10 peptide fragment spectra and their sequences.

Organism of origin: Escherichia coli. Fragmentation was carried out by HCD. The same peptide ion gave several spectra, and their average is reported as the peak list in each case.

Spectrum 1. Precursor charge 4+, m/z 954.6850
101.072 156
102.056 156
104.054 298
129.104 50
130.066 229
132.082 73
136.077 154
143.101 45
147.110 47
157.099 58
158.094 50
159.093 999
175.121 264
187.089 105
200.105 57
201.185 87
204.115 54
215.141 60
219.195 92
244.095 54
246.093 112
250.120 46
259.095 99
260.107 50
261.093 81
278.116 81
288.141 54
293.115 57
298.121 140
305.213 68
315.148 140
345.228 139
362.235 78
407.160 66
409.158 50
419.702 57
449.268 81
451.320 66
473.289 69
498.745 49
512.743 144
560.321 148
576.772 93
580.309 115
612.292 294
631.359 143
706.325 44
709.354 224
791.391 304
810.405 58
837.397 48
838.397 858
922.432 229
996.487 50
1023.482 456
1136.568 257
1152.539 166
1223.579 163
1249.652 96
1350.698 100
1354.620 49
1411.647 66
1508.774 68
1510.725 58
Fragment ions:
101.07  Q immonium
102.06  E immonium
104.05  M immonium
129.10  GV-CO internal
136.08  Y immonium
157.10  GV internal
158.09  y1-NH3
159.09  W immonium
175.12  y1
200.11  QA internal
215.14  TL internal
246.09  MN internal
250.12  NY-CO internal
259.10  EE internal
260.11  AMG internal
261.09  ME internal
278.12  NY internal
288.14  MGV internal
293.12  YE internal
305.21  tag ion
315.15  WQ internal
345.23  y3
362.24  b1
407.16  NYE internal
409.16  MNY internal
449.27  b2
473.29  y4
560.32  y5
580.31  b3
631.36  y6
709.35  b4
791.39  y7
810.41  y15-H2O++
838.40  b5
922.43  y8
1023.48  y9
1136.57  y10
1152.54  b7
1223.58  b8
1249.65  y11
1350.70  y12
1354.62  b9
1411.65  b10
1508.77  y14
1510.73  b11
Peptide: (itraq8)-GSMEEWQAMGVMNYEMESATLLTMC(cam)ASQGLR (0.99)
Elemental formula: C152[13C]7H255N42[15N]O53S6

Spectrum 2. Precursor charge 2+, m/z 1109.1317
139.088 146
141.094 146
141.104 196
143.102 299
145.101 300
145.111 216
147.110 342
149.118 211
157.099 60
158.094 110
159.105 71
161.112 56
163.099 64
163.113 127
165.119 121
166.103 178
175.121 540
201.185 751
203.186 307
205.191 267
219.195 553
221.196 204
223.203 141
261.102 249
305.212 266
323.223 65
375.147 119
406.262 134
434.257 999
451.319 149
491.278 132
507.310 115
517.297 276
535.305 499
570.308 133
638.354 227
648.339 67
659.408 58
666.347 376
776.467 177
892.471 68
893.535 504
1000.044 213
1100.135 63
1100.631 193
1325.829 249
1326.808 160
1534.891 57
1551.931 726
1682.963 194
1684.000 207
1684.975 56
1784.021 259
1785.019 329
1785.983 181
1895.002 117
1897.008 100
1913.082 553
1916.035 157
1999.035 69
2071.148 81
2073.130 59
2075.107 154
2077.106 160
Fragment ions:
158.09  y1-NH3
175.12  y1
305.21  tag ion
406.26  a1
434.26  b1
507.31  a2
517.30  b2-H2O
535.31  b2
570.31  y4
638.35  a3
648.34  b3-H2O
659.41  PEK(itraq8) internal
666.35  b3
776.47  y10++
893.54  y7
1100.14  parent-H2O++
1100.63  parent-NH3++
1325.83  y8
1534.89  b8
1551.93  y10
1682.96  y11
1784.02  y12
1785.02  y12 M+1
Peptide: (itraq8)-ETMPEK(itraq8)PLLFTFR (0.99)
Elemental formula: C89[13C]14H165N23[15N]2O26S

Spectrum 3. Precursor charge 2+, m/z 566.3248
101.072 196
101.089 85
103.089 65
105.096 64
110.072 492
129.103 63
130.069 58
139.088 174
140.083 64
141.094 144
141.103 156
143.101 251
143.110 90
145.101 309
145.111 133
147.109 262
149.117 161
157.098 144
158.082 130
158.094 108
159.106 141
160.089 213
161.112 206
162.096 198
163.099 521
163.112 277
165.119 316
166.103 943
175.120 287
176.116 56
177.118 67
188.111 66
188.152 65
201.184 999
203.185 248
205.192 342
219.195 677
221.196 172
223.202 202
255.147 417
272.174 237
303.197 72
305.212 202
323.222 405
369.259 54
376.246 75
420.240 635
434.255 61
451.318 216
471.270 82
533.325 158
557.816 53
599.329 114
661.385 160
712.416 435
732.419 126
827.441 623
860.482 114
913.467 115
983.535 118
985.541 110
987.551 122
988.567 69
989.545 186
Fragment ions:
101.07  Q immonium
158.09  y1-NH3
175.12  y1
255.15  y2-NH3
272.17  y2
305.21  tag ion
420.24  b1
471.27  y4
533.33  b2
557.82  parent-NH3++
599.33  y5
661.39  b3
712.42  y6
732.42  b4
860.48  b5
Peptide: (itraq8)-DIQAQPR (0.99)
Elemental formula: C41[13C]7H82N15[15N]O15

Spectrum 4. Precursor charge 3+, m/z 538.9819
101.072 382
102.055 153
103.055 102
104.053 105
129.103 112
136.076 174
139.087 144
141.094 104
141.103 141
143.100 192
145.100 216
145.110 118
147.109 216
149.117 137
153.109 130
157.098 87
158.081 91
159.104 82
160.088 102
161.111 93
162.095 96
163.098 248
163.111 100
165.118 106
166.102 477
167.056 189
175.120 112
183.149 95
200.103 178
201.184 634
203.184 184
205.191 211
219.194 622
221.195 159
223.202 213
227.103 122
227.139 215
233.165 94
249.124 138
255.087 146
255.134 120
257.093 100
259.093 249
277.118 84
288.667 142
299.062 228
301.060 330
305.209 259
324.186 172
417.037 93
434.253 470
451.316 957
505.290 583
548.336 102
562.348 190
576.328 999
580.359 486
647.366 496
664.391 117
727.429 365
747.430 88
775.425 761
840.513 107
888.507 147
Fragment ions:
101.07  Q immonium
102.06  E immonium
305.21  tag ion
434.25  b1
451.32  y1
505.29  b2
548.34  a3
562.35  y2-H2O
576.33  b3
580.36  y2
647.37  b4
727.43  y3
747.43  a5
775.43  b5
840.51  y4
888.51  b6
Peptide: (itraq8)-EAAAQLFEK(itraq8) (0.99)
Elemental formula: C59[13C]14H119N17[15N]2O21

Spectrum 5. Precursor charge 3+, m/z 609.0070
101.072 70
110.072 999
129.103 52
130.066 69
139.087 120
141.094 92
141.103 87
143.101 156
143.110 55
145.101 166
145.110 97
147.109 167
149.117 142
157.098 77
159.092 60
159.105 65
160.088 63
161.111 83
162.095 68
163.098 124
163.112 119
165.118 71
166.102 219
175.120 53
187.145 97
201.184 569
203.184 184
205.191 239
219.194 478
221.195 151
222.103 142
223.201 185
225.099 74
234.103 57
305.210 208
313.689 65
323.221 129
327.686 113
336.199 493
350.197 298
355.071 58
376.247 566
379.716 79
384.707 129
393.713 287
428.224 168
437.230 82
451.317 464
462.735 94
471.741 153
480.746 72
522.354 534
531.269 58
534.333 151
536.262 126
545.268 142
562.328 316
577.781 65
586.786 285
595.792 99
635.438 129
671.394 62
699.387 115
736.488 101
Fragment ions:
110.07  H immonium
159.09  W immonium
225.10  HS internal
305.21  tag ion
350.20  b3++
376.25  b1
384.71  b4-H2O++
393.71  b4++
428.22  b5-H2O++
437.23  b5++
451.32  y1
471.74  b6-H2O++
480.75  b6++
522.35  y2
534.33  a2
536.26  b7-H2O++
545.27  b7++
562.33  b2
586.79  b8-H2O++
595.79  b8++
635.44  y3
671.39  a3
699.39  b3
736.49  y4
Peptide: (itraq8)-AWHSSSETIAK(itraq8) (0.99)
Elemental formula: C67[13C]14H129N21[15N]2O24

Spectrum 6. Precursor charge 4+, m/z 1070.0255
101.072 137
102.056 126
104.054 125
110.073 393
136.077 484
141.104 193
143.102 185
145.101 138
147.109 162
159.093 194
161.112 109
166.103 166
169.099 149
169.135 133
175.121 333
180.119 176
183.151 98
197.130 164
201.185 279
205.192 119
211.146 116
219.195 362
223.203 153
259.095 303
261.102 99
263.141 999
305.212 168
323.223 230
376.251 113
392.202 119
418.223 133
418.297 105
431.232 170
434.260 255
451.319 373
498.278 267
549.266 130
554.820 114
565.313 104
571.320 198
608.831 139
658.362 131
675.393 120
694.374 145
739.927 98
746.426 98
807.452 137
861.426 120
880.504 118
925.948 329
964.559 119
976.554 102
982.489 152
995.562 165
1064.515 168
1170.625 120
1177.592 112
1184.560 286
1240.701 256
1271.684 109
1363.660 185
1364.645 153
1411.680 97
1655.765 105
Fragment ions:
102.06  E immonium
104.05  M immonium
110.07  H immonium
136.08  Y immonium
159.09  W immonium
175.12  y1
305.21  tag ion
392.20  b4++
418.22  y3
434.26  b1
498.28  b6++
549.27  y4
554.82  b7++
571.32  b2
861.43  b12++
925.95  b13++
982.49  b14++
995.56  b6
1184.56  y10
1271.68  b8
1411.68  y13
Peptide: (itraq8)-EHPDLVLYN(deam)GYDEIFASGLLAGADGGIGSTYNIMGWR (0.90)
Elemental formula: C186[13C]7H286N47[15N]O60S

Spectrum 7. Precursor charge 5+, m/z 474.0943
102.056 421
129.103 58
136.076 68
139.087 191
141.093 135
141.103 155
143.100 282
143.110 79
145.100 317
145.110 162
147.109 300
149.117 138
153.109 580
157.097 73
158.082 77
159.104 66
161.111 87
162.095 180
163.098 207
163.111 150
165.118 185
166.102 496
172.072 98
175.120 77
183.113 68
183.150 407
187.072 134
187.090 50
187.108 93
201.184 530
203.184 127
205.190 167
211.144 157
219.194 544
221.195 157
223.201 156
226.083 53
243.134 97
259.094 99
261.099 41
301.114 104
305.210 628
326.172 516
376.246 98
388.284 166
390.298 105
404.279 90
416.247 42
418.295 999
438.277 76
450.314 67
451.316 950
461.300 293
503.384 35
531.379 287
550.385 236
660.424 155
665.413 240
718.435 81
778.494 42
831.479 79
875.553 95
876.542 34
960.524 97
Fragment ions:
102.06  E immonium
301.11  ENG internal
305.21  tag ion
326.17  PLD internal
390.30  a1
418.30  b1
438.28  y5++
451.32  y1
503.38  a2
531.38  b2
550.39  y2
660.42  b3
665.41  y3
718.44  GEVK(itraq8) internal
778.49  y4
831.48  b5
875.55  y5
876.54  y5 M+1
960.52  b6
Peptide: (itraq8)-ILENGEVK(itraq8)PLDVK(itraq8) (0.99)
Elemental formula: C86[13C]21H184N25[15N]3O30

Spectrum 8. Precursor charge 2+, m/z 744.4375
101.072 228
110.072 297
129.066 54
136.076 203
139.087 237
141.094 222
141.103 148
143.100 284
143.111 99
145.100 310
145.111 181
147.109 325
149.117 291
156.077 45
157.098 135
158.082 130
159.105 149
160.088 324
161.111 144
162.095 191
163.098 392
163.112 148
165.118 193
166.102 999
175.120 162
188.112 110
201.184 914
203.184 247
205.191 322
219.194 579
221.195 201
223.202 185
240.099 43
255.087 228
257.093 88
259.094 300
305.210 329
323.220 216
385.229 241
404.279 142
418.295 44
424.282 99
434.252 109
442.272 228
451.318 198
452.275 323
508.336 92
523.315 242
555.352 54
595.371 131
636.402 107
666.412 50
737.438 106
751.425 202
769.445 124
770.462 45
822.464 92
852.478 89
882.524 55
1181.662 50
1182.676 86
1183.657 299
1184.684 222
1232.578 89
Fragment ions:
305.21  tag ion
424.28  a1
451.32  y1
452.28  b1
508.34  y2
523.32  b2
595.37  y3
636.40  b3
666.41  y4
737.44  y5
751.43  b4
822.46  b5
852.48  y6
Peptide: (itraq8)-FALDAASGK(itraq8) (0.90)
Elemental formula: C53[13C]14H110N16[15N]2O19

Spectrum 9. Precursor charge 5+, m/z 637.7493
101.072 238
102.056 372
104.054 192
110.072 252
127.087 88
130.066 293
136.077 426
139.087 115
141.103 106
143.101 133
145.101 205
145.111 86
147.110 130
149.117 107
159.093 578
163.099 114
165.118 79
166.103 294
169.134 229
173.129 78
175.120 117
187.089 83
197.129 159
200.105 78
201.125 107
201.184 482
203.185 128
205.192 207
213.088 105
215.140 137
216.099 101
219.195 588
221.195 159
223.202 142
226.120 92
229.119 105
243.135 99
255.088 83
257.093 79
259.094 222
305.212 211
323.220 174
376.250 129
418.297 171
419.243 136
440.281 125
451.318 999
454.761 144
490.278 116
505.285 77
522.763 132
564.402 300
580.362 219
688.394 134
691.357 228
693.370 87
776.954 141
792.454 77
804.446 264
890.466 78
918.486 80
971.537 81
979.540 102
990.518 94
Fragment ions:
102.06  E immonium
104.05  M immonium
110.07  H immonium
159.09  W immonium
305.21  tag ion
376.25  b1
451.32  y1
564.40  y2
691.36  b4
776.95  y11++
804.45  b5
990.52  b6
Peptide: (itraq8)-AEEGIWMTDVPVPELGHNDLLIK(itraq8) (0.90)
Elemental formula: C130[13C]14H230N34[15N]2O42S

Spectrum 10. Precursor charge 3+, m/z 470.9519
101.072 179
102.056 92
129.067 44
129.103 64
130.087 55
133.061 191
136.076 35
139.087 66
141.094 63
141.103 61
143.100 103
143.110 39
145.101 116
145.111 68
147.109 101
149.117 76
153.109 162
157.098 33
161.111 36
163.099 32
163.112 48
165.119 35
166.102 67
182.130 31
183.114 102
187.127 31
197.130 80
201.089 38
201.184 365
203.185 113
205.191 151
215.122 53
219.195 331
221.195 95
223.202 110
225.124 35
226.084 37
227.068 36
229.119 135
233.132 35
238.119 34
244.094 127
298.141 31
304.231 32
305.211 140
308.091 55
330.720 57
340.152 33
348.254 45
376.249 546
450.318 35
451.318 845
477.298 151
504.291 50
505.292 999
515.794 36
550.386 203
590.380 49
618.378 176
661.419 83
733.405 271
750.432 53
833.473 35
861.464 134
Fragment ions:
101.07  Q immonium
102.06  E immonium
229.12  ID internal
244.09  DQ internal
305.21  tag ion
348.25  a1
376.25  b1
451.32  y1
477.30  a2
505.29  b2
550.39  y2
590.38  a3
618.38  b3
661.42  y3-NH3
733.41  b4
833.47  a5
861.46  b5
Peptide: (itraq8)-AEIDQVK(itraq8) (0.99)
Elemental formula: C48[13C]14H107N15[15N]2O19